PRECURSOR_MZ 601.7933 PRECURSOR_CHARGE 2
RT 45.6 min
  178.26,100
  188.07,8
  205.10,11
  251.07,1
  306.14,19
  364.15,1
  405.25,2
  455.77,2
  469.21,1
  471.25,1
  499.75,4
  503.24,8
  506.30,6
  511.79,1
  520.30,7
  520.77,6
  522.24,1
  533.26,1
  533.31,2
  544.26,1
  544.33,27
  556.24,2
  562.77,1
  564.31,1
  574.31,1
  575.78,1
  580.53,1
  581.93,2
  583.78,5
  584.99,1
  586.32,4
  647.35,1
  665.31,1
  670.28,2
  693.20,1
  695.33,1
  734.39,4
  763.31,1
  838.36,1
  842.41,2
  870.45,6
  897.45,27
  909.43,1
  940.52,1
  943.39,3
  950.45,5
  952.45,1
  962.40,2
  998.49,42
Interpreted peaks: 205.10 y1; 306.14 y2; 469.21 y3; 556.24 y4; 670.28 y5; 405.25 b3; 533.31 b4; 647.35 b5; 734.39 b6; 897.45 b7; 998.49 b8; 499.75 b8(2+); 943.39 y7-H2O
Suggested sequence: KIYQNSYTW
Reliability: firm, 99%
Elemental formula: C57H79N13O16 | Monoisotopic mass: 1201.5768 Da | Mass error: -3.9 ppm | Matched intensity: 36% | Backbone bonds with an ion: 6 of 8 | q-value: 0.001 | From protein: ABC-type organic anion transporter ABCA8 (ABCA8, O94911) | Species: Homo sapiens | Precursor neutral mass: 1201.572 Da | Order not fixed by the main ion series: K1-Y3

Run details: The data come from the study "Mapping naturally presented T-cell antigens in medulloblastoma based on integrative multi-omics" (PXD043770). Organism(s): Homo sapiens. Recorded for this sample: material: brain tumor tissue; clinical group: medulloblastoma; extract: HLA class I immunoprecipitation (W6/32). No protease was used to prepare these peptides. Instrument = Orbitrap Fusion Lumos; fragmentation = CID.